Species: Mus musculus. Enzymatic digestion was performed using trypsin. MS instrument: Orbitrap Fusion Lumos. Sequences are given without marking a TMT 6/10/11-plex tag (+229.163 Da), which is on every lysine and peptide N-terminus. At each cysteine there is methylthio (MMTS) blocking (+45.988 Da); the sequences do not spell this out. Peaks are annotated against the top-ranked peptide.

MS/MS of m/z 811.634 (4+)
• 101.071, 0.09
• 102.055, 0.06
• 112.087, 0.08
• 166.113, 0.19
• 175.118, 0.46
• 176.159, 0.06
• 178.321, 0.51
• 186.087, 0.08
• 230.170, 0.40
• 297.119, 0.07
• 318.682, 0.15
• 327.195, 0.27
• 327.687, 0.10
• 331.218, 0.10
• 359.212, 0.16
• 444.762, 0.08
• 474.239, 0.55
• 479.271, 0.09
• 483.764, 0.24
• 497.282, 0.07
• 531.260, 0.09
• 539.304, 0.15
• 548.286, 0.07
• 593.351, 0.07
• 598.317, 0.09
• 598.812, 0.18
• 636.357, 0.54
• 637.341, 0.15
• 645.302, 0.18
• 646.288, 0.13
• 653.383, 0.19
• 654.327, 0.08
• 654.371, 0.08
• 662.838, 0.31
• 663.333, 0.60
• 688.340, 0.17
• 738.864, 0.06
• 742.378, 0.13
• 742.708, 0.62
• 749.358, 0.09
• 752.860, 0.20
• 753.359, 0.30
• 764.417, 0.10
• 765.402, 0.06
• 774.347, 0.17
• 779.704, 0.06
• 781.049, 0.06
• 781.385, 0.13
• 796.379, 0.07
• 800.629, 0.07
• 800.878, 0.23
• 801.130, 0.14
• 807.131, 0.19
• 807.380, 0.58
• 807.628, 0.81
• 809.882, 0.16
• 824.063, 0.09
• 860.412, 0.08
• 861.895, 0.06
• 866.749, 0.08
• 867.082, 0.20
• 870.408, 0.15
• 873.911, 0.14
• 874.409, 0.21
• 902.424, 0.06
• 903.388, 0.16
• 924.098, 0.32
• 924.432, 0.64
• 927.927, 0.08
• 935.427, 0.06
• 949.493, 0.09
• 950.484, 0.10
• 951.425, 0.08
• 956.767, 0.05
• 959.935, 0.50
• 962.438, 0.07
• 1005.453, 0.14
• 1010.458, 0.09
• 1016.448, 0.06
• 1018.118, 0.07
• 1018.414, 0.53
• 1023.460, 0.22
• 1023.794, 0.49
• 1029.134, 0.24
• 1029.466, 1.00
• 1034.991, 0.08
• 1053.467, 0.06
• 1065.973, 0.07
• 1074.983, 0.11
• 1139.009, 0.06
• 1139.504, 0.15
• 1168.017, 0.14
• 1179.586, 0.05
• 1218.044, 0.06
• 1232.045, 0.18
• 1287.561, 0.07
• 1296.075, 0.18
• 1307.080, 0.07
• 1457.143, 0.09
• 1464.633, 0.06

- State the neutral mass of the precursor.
  With 1.00728 as the proton mass, (m/z − 1.00728) × 4 = 3242.507 Da.

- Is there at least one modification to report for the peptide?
  Yes. Reportable: deamidation on Q16.

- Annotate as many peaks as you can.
  175.118 is y1, 331.218 is y2, 166.113 is y2++, 653.383 is y5, 327.195 is y5++, 483.764 is y8++, 548.286 is y9++, 598.812 is y10++, 663.333 is y11++, 749.358 is y13++, 870.408 is y15++, 742.708 is y17+++, 781.049 is y18+++, 824.063 is y19+++, 867.082 is y20+++, 924.098 is y22+++, 962.438 is y23+++, 359.212 is b1, 474.239 is b2, 531.260 is b3, 645.302 is b4, 774.347 is b5, 903.388 is b6, 1018.414 is b7, 688.340 is b8++, 752.860 is b9++, 809.882 is b10++, 873.911 is b11++, 902.424 is b12++, 959.935 is b13++, 1074.983 is b15++, 1139.504 is b16++, 1168.017 is b17++, 1232.045 is b18++, 1296.075 is b19++, 1457.143 is b22++, 539.304 is y4-NH3, 636.357 is y5-NH3, 318.682 is y5-NH3++, 764.417 is y6-NH3, 949.493 is y8-NH3, 1179.586 is y10-NH3, 654.327 is y11-H2O++, 861.895 is y15-NH3++, 800.878 is b10-H2O++, 951.425 is b13-NH3++, 1065.973 is b15-H2O++, 1287.561 is b19-NH3++, 807.131 is p-H2O++++, 807.380 is p-NH3++++, 186.087 is QG internal, 479.271 is PPQR internal, 101.071 is imm(Q), 102.055 is imm(E), 112.087 is imm(R-NH3), 230.170 is tag ion, 753.359 is b9++ 13C, 781.385 is y18+++ 13C, 807.628 is p-NH3++++ 13C, 874.409 is b11++ 13C, 924.432 is y22+++ 13C

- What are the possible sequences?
  EDGNEEDKENQGDETQ[+0.9840]GQQPPQRR
Probability correct: 0.85
Next best: EDGNEEDKENQGDETQGQQ[+0.9840]PPQRR (0.05)
The site of the modification is ambiguous.

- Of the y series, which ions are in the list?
  y1, y2, y5, y8, y9, y10, y11, y13, y15, y17, y18, y19, y20, y22 and y23.